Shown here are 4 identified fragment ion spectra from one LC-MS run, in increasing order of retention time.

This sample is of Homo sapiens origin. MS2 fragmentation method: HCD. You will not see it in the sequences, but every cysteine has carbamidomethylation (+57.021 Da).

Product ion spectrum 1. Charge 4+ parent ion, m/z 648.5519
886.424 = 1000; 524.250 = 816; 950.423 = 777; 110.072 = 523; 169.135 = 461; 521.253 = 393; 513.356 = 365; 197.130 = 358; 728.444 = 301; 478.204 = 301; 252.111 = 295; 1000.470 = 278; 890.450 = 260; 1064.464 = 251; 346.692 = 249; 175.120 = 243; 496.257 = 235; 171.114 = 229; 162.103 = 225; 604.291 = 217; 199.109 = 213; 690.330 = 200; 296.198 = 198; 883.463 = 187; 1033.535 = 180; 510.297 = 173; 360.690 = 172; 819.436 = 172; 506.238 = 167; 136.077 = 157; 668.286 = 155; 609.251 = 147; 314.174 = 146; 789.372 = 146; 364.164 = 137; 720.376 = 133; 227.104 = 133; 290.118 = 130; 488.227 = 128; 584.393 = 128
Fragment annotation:
* 110.072 = Imm-H
* 169.135 = internal PV-CO
* 171.114 = a2
* 175.120 = y1
* 197.130 = internal PV
* 199.109 = b2
* 227.104 = internal PE
* 252.111 = internal HN
* 290.118 = internal GTM
* 296.198 = internal PVV
* 314.174 = internal VVD
* 360.690 = b7(2+)
* 364.164 = internal PEH
* 478.204 = internal PEHN
* 496.257 = a5
* 506.238 = b5-H2O
* 510.297 = internal PVVVD
* 521.253 = y5
* 524.250 = b5
* 604.291 = y6-CH4SO
* 668.286 = y6
* 720.376 = b7
* 789.372 = y8-CH4SO
* 819.436 = b8
* 886.424 = y9-CH4SO
* 950.423 = y9
* 1000.470 = y10-CH4SO
* 1033.535 = b10
* 1064.464 = y10
Peptide: PTTSHPVVVDMPEHNPGQM(+15.99)GGTMR - highly likely
Precursor error: +2.2 ppm
Organism: Homo sapiens
Neutral mass: 2590.178 Da

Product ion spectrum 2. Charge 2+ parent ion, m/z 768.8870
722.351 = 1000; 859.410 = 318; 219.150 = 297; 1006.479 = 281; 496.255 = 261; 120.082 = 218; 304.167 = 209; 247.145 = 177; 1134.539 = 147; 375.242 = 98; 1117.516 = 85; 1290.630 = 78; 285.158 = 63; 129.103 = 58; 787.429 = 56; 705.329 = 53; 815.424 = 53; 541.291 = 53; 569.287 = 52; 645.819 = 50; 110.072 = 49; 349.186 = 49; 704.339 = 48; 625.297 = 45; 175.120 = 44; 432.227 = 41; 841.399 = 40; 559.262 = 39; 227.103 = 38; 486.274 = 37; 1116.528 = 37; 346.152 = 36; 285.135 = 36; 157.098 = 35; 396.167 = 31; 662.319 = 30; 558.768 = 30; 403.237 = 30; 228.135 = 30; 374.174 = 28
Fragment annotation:
* 110.072 = Imm-H
* 120.082 = Imm-F
* 129.103 = internal VG-CO
* 157.098 = internal VG
* 175.120 = y1
* 219.150 = a2
* 227.103 = internal PE
* 228.135 = internal VQ
* 247.145 = b2
* 285.135 = internal FH
* 285.158 = internal GVQ
* 304.167 = b3
* 349.186 = y3
* 374.174 = internal PEF
* 375.242 = a4
* 403.237 = b4
* 432.227 = internal GVQF
* 496.255 = y4
* 558.768 = y9-H2O(2+)
* 559.262 = y9-NH3(2+)
* 625.297 = y5
* 645.819 = y11(2+)
* 704.339 = y6-H2O
* 705.329 = y6-NH3
* 722.351 = y6
* 787.429 = a7
* 815.424 = b7
* 841.399 = y7-H2O
* 859.410 = y7
* 1006.479 = y8
* 1116.528 = y9-H2O
* 1117.516 = y9-NH3
* 1134.539 = y9
* 1290.630 = y11
Peptide: FVGVQFHPEFSSR - almost certain
Precursor error: +4.8 ppm
Organism: Homo sapiens
Neutral mass: 1535.759 Da

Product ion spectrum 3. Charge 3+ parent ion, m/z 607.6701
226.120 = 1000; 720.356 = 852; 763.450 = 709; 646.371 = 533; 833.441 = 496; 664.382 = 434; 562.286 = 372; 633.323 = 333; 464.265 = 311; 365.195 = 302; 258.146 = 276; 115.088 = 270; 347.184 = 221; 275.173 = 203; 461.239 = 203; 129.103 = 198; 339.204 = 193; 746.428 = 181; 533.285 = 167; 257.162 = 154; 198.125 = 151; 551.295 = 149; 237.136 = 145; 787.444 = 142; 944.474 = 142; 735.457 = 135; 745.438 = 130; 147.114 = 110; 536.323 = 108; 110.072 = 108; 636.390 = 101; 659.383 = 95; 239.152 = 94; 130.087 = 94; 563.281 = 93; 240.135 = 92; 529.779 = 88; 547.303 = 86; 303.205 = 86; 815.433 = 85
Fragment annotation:
* 110.072 = Imm-H
* 129.103 = y1-H2O
* 130.087 = y1-NH3
* 147.114 = y1
* 198.125 = internal PQ-CO
* 226.120 = internal PQ
* 237.136 = internal HV
* 257.162 = y2-H2O
* 258.146 = y2-NH3
* 275.173 = y2
* 339.204 = internal PQL
* 347.184 = b3-H2O
* 365.195 = b3
* 461.239 = y4
* 464.265 = b4
* 529.779 = y10(2+)
* 533.285 = b5-H2O
* 551.295 = b5
* 562.286 = y5
* 633.323 = y6
* 636.390 = a6
* 646.371 = b6-H2O
* 664.382 = b6
* 720.356 = y7
* 735.457 = a7
* 745.438 = b7-H2O
* 746.428 = b7-NH3
* 763.450 = b7
* 815.433 = y8-H2O
* 833.441 = y8
* 944.474 = y9-NH3
Peptide: NIHVSLVPQLSATGEQK - almost certain
Precursor error: +5.1 ppm
Organism: Homo sapiens
Neutral mass: 1819.988 Da

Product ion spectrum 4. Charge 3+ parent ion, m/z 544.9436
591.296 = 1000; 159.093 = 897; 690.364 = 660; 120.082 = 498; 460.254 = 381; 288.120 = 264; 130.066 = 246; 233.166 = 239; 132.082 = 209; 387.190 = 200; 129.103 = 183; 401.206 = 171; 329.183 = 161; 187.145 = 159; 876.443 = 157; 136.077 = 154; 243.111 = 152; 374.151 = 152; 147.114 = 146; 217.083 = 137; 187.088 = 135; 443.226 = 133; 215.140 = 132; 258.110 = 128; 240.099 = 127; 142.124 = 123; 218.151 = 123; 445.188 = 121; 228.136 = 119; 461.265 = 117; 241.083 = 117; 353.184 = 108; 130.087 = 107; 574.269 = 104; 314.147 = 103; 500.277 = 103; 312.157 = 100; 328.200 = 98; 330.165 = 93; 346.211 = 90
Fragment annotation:
* 129.103 = y1-H2O
* 130.087 = y1-NH3
* 147.114 = y1
* 159.093 = Imm-W
* 187.145 = a2
* 215.140 = b2
* 217.083 = internal TD
* 218.151 = y2
* 228.136 = internal VQ
* 240.099 = internal QE-H2O
* 243.111 = internal NQ
* 258.110 = internal QE
* 288.120 = internal TDA
* 312.157 = b3-H2O
* 314.147 = internal NQA
* 328.200 = y3-H2O
* 329.183 = y3-NH3
* 330.165 = b3
* 346.211 = y3
* 374.151 = internal MNQ
* 387.190 = internal TDAV
* 401.206 = b4
* 443.226 = y4-NH3
* 445.188 = internal MNQA
* 460.254 = y4
* 500.277 = b5
* 574.269 = y5-NH3
* 591.296 = y5
* 690.364 = y6
* 876.443 = y7
Peptide: ITDAVQEWVMNQAK - almost certain
Precursor error: +6.9 ppm
Organism: Homo sapiens
Neutral mass: 1631.809 Da